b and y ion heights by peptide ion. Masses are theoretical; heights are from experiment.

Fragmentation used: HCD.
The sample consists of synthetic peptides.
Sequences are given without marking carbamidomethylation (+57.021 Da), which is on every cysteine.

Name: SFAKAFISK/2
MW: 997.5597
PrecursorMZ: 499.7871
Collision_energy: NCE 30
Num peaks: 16
147.11 31 y1
234.14 52 y2
235.11 63 b2
306.14 11 b3
347.23 17 y3
382.74 29 y7 2+
434.24 5 b4
456.27 31 y8 2+
494.30 12 y4
505.28 11 b5
565.33 51 y5
652.35 18 b6
693.43 40 y6
764.47 100 y7
852.46 5 b8
911.53 1 y8

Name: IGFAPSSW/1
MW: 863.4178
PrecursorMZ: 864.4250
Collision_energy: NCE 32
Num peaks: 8
205.10 14 y1
292.13 40 y2
318.18 24 b3
379.16 12 y3
389.22 6 b4
476.21 100 y4
547.25 16 y5
660.34 3 b7

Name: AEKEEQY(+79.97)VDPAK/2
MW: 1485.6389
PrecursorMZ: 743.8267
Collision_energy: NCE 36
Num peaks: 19
147.11 25 y1
201.09 4 b2
218.15 17 y2
315.20 100 y3
329.18 3 b3
430.23 14 y4
458.22 12 b4
479.68 2 b7 2+
529.30 4 y5
587.27 5 b5
643.79 7 y10 2+
772.33 6 y6
900.39 3 y7
958.36 5 b7
1029.43 5 y8
1057.42 3 b8
1158.47 6 y9
1172.45 16 b9
1286.57 2 y10

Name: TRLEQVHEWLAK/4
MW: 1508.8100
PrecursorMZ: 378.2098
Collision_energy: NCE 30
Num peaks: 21
129.58 2 b2 2+
147.11 100 y1
218.15 67 y2
250.65 4 b4 2+
258.16 80 b2
259.16 5 y4 2+
331.23 16 y3
371.24 49 b3
392.21 46 y6 2+
432.74 14 b7 2+
441.75 14 y7 2+
470.26 4 y11 3+
497.26 49 b8 2+
500.28 23 b4
517.31 32 y4
590.30 3 b9 2+
628.34 14 b5
646.36 30 y5
727.41 14 b6
783.41 16 y6
864.47 3 b7